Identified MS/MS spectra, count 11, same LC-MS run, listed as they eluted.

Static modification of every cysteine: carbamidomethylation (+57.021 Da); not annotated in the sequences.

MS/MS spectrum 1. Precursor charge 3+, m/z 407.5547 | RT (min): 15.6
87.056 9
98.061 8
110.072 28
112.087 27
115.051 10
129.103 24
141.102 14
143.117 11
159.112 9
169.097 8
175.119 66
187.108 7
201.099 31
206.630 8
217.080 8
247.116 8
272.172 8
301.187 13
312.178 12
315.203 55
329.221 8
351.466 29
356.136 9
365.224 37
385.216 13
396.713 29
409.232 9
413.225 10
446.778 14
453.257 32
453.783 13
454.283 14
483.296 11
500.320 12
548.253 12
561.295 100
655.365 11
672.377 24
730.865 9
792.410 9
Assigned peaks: 175.119: y1, 312.178: y2, 413.225: y3, 655.365: y4, 396.713: y5^2, 453.257: y6^2, 561.295: y8^2, 187.108: b2, 169.097: b2-H2O, 159.112: a2, 217.080: int. SE, 110.072: immonium H, 112.087: immonium R-NH3
Candidate sequences:
* VSELHK[GG]THR [near certain, 99%]
Precursor error: +0.1 ppm
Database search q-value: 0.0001
From protein: Band 4.1-like protein 2 (Epb41l2, O70318)
Location: 368-376
Taxon: Mus musculus
Order taken from the database: none

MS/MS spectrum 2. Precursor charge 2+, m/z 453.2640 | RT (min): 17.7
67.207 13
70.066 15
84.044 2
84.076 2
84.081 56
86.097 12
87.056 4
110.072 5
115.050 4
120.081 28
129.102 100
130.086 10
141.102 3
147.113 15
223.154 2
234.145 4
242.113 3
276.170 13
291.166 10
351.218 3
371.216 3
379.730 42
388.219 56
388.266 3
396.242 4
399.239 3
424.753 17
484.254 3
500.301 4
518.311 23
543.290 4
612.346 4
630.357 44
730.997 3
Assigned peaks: 147.113: y1, 234.145: y2, 291.166: y3, 388.219: y4, 630.357: y5, 379.730: y6^2, 276.170: b2, 518.311: b3, 129.102: y1-H2O, 130.086: y1-NH3, 612.346: y5-H2O, 371.216: y6-NH3^2, 500.301: b3-H2O, 242.113: int. PGS, 484.254: int. K[GG]PGS, 70.066: immonium P, 84.081: immonium K-NH3, 120.081: immonium F
Candidate sequences:
* FKK[GG]PGSK [near certain, 99%]
Precursor error: +0.4 ppm
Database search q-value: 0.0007
Order taken from the database: none

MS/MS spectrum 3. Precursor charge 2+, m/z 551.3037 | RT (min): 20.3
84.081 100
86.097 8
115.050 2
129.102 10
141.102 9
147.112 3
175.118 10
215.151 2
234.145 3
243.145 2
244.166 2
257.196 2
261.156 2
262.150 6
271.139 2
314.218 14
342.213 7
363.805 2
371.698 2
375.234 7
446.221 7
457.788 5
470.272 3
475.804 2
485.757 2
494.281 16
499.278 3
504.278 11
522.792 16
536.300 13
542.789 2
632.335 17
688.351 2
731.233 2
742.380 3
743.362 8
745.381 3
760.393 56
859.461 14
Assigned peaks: 175.118: y1, 262.150: y2, 375.234: y3, 504.278: y4, 632.335: y5, 760.393: y6, 859.461: y7, 342.213: b2, 470.272: b3, 742.380: y6-H2O, 743.362: y6-NH3, 371.698: y6-H2O^2, 215.151: a1, 314.218: a2, 542.789: prec-NH3^2, 86.097: immonium L/I
Candidate sequences:
* K[GG]VQQELSR [near certain, 99%]
Precursor error: -0.9 ppm
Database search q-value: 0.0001
Order taken from the database: none

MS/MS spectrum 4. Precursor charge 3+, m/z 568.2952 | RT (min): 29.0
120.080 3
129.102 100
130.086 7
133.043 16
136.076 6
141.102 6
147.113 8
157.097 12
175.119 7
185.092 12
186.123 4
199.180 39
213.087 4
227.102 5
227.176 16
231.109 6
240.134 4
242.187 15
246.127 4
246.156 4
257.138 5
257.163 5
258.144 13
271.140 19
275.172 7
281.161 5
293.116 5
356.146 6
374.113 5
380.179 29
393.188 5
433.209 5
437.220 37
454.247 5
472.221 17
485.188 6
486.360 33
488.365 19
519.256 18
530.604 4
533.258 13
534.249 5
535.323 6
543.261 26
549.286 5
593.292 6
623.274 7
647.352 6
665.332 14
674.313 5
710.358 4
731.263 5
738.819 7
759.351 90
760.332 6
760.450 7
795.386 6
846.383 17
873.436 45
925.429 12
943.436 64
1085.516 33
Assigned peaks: 147.113: y1, 275.172: y2, 533.258: y4, 759.351: y6, 380.179: y6^2, 846.383: y7, 943.436: y8, 472.221: y8^2, 593.292: y9^2, 795.386: y12^2, 242.187: b2, 129.102: y1-H2O, 130.086: y1-NH3, 257.163: y2-H2O, 258.144: y2-NH3, 925.429: y8-H2O, 356.146: int. PEE, 485.188: int. PEEE, 519.256: int. EFK[GG], 647.352: int. KEFK[GG], 120.080: immonium F
Candidate sequences:
* LKEFK[GG]PSPEEEQK [very likely, 95%]
Precursor error: +3.8 ppm
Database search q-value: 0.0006
Order taken from the database: E3-F4, P8-E9

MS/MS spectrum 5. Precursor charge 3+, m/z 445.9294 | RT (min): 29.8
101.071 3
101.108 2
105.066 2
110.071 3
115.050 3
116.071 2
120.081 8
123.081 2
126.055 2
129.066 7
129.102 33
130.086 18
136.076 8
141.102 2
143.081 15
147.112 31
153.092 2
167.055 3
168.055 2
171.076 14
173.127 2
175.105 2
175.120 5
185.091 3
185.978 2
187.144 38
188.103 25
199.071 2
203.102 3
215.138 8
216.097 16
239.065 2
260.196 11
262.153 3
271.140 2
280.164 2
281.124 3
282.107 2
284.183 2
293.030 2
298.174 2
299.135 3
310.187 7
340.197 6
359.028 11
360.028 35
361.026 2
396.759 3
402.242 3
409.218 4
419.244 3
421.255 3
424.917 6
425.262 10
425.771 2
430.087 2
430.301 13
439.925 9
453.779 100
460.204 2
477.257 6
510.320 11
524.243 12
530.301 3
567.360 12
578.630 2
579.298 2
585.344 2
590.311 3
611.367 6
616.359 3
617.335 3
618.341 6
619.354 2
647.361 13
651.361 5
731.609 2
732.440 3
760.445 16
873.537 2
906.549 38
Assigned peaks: 147.112: y1, 260.196: y2, 187.144: y3^2, 430.301: y4, 567.360: y5, 284.183: y5^2, 906.549: y7, 453.779: y7^2, 510.320: y8^2, 611.367: y10^2, 216.097: b2, 129.102: y1-H2O, 130.086: y1-NH3, 199.071: b2-NH3, 299.135: b3-H2O, 188.103: a2, 439.925: prec-H2O^3, 175.105: int. TT-CO, 185.091: int. TT-H2O, 203.102: int. TT, 215.138: int. TI, 340.197: int. PK[GG], 421.255: int. HGII, 477.257: int. PK[GG]H, 647.361: int. PK[GG]HGI, 760.445: int. PK[GG]HGII, 101.108: immonium K, 110.071: immonium H
Candidate sequences:
* NTTIPK[GG]HGIIK [near certain, 99%]
Precursor error: -0.5 ppm
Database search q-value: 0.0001
From protein: AI607873 protein (Ifi207, B2RWU7)
Location: 214-224
Taxon: Mus musculus
Order taken from the database: P5-K6

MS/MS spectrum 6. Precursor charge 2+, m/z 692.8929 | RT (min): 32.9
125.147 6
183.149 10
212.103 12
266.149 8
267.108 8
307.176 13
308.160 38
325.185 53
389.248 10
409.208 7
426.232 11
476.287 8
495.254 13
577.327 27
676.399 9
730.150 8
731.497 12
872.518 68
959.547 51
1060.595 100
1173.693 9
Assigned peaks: 389.248: y2, 476.287: y3, 577.327: y4, 676.399: y5, 872.518: y7, 959.547: y8, 1060.595: y9, 1173.693: y10, 212.103: b2, 325.185: b3, 426.232: b4, 307.176: b3-H2O, 308.160: b3-NH3, 409.208: b4-NH3, 495.254: b5-H2O
Candidate sequences:
* NPITSPVVTSK[GG]K [very likely, 95%]
Precursor error: -0.7 ppm
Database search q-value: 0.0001
From protein: 3-hydroxy-3-methylglutaryl-coenzyme A reductase (Hmgcr, Q01237)
Location: 352-363
Taxon: Mus musculus
Order taken from the database: N1-P2, P6-V7, K11-K12

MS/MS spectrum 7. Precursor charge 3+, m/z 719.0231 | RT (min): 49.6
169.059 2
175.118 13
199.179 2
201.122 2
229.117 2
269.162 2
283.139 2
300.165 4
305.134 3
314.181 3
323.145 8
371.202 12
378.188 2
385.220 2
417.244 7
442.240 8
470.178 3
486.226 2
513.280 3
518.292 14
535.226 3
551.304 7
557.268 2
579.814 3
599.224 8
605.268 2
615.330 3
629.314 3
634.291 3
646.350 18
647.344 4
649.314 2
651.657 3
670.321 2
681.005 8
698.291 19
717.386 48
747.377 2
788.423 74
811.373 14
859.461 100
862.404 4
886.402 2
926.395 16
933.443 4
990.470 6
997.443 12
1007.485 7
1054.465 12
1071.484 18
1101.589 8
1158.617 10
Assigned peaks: 175.118: y1, 417.244: y3, 518.292: y4, 646.350: y5, 717.386: y6, 788.423: y7, 859.461: y8, 1101.589: y9, 551.304: y9^2, 1158.617: y10, 579.814: y10^2, 615.330: y11^2, 323.145: b3, 470.178: b4, 599.224: b5, 698.291: b6, 811.373: b7, 926.395: b8, 997.443: b9, 1054.465: b10, 169.059: b2-NH3, 305.134: b3-H2O, 535.226: b5-CH4SO, 634.291: b6-CH4SO, 747.377: b7-CH4SO, 862.404: b8-CH4SO, 933.443: b9-CH4SO, 201.122: int. EV-CO, 229.117: int. EV, 300.165: int. GK[GG], 314.181: int. K[GG]A, 371.202: int. AGK[GG], 385.220: int. K[GG]AA, 442.240: int. AGK[GG]A, 486.226: int. DAGK[GG]
Candidate sequences:
* ANHM[Oxidation]EVLDAGK[GG]AAAQTLER [near certain, 99%]
Precursor error: -0.6 ppm
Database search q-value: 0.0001
From protein: Purine nucleoside phosphorylase (Pnp, P23492)
Location: 255-273
Taxon: Mus musculus
Order taken from the database: A1-H3, L17-E18

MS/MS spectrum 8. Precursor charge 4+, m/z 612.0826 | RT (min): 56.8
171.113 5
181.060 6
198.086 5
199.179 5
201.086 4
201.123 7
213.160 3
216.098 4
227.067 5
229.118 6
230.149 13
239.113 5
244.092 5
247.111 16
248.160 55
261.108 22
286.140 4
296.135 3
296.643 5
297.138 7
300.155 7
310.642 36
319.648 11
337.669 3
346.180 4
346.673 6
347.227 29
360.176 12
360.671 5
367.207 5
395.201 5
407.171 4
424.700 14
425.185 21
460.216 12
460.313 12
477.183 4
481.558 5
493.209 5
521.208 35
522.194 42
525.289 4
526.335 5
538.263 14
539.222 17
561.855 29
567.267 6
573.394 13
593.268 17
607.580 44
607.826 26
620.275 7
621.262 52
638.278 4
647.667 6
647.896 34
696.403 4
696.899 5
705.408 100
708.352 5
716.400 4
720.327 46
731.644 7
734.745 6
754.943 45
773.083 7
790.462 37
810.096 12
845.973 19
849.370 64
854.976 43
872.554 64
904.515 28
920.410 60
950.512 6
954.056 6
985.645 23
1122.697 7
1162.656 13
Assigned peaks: 248.160: y2, 347.227: y3, 460.313: y4, 573.394: y5, 872.554: y7, 985.645: y8, 1122.697: y9, 561.855: y9^2, 647.896: y11^2, 705.408: y12^2, 754.943: y13^2, 790.462: y14^2, 854.976: y15^2, 904.515: y16^2, 954.056: y17^2, 734.745: y20^3, 773.083: y21^3, 244.092: b2, 539.222: b5, 319.648: b6^2, 230.149: y2-H2O, 696.403: y12-H2O^2, 696.899: y12-NH3^2, 845.973: y15-H2O^2, 227.067: b2-NH3, 521.208: b5-H2O, 522.194: b5-NH3, 261.108: b5-H2O^2, 620.275: b6-H2O, 621.262: b6-NH3, 310.642: b6-H2O^2, 720.327: b7-NH3, 360.176: b7-H2O^2, 360.671: b7-NH3^2, 849.370: b8-NH3, 424.700: b8-H2O^2, 425.185: b8-NH3^2, 920.410: b9-NH3, 460.216: b9-H2O^2, 567.267: b11-H2O^2, 216.098: a2, 607.580: prec-H2O^4, 607.826: prec-NH3^4, 171.113: int. AV, 201.086: int. EA, 201.123: int. VT, 213.160: int. IV, 229.118: int. VE, 239.113: int. TH, 286.140: int. AVD, 296.135: int. GTH, 300.155: int. VEA, 395.201: int. GTHV, 526.335: int. IGK[GG]L
Candidate sequences:
* QDGTHVVEAVDATHIGK[GG]LIVTK [near certain, 99%]
Precursor error: -0.4 ppm
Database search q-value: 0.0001
From protein: Coagulation factor XIII A chain (F13a1, Q8BH61)
Location: 447-468
Taxon: Mus musculus
Order taken from the database: G3-H5, A12-T13, G16-K17, T21-K22

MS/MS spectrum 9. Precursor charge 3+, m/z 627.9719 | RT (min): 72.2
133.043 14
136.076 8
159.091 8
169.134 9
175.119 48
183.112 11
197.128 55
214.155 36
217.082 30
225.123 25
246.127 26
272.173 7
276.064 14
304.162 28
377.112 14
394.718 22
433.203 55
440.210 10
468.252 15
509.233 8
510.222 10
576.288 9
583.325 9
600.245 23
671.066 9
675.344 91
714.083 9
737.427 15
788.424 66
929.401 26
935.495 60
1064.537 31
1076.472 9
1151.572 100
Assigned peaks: 175.119: y1, 304.162: y2, 433.203: y3, 675.344: y4, 788.424: y5, 394.718: y5^2, 935.495: y6, 468.252: y6^2, 1064.537: y7, 1151.572: y8, 576.288: y8^2, 225.123: b2-NH3, 440.210: b4-H2O, 600.245: b5-H2O, 929.401: b8-H2O, 1076.472: b9-H2O, 214.155: a2, 217.082: int. TD, 276.064: int. DC, 377.112: int. TDC, 133.043: immonium C(cam)
Candidate sequences:
* QLTDCISEFLK[GG]EER [near certain, 99%]
Precursor error: +0.0 ppm
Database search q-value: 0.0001
From protein: Ubiquitin carboxyl-terminal hydrolase 48 (Usp48, Q3V0C5)
Location: 248-261
Taxon: Mus musculus
Order taken from the database: Q1-I6

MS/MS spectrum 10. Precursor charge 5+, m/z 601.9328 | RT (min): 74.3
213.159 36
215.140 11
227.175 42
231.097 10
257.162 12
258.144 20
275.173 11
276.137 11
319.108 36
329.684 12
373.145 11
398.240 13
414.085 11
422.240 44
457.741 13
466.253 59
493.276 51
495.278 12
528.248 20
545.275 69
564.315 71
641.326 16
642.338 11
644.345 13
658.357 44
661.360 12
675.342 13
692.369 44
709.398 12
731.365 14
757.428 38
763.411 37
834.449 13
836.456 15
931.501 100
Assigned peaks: 275.173: y2, 422.240: y3, 493.276: y4, 564.315: y5, 692.369: y6, 763.411: y7, 834.449: y8, 931.501: y9, 466.253: y9^2, 227.175: b2, 398.240: b4, 545.275: b5, 658.357: b6, 757.428: b7, 257.162: y2-H2O, 258.144: y2-NH3, 675.342: y6-NH3, 457.741: y9-NH3^2, 528.248: b5-NH3, 641.326: b6-NH3, 213.159: int. IV, 319.108: int. GNM[Oxidation]
Candidate sequences:
* LLGNM[Oxidation]IVIVLGHHLGKDFTPAAQAAFQK [very likely, 90%]
Precursor error: -1.5 ppm
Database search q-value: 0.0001
Order taken from the database: G3-N4, I8-T19, Q27-K28

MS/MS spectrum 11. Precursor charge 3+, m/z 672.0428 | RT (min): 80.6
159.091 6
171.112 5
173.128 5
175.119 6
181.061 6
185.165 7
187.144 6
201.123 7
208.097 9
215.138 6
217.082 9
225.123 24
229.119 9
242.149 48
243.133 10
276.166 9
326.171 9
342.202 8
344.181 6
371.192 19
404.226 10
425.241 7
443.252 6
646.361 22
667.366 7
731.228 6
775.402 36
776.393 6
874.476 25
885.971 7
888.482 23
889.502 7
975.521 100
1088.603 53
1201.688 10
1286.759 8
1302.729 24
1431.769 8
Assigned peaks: 175.119: y1, 276.166: y2, 404.226: y3, 646.361: y4, 775.402: y5, 888.482: y6, 975.521: y7, 1088.603: y8, 1201.688: y9, 1302.729: y10, 1431.769: y11, 242.149: b2, 371.192: b3, 225.123: b2-NH3, 173.128: int. LS-CO, 187.144: int. TL-CO, 201.123: int. LS, 215.138: int. TL, 229.119: int. EV, 243.133: int. IE, 326.171: int. IET-H2O, 342.202: int. EVI, 344.181: int. IET, 443.252: int. VIET
Candidate sequences:
* LQEVIETLLSLEK[GG]QTR [near certain, 99%]
Precursor error: -2.0 ppm
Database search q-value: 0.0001
From protein: 26S proteasome non-ATPase regulatory subunit 12 (Psmd12, Q9D8W5)
Location: 40-55
Taxon: Mus musculus
Order taken from the database: L1-Q2, V4-I5

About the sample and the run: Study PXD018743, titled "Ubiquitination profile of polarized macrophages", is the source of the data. The sample analysed here came from Mus musculus. The study profiles protein ubiquitination in mouse macrophages polarized by different stimuli. Macrophages treated with PBS (control), LPS (pro-inflammatory) or IL-4 (alternative stimulation) were subjected to ubiquitin-remnant (K-ε-GG) peptide enrichment and label-free LC-MS/MS, one run per condition. Experimental condition: material: macrophages; treatment: lipopolysaccharide; extract: K-ε-GG ubiquitin remnant peptide enrichment. Digest: trypsin. Spectra were acquired by HCD fragmentation; the instrument was Q Exactive.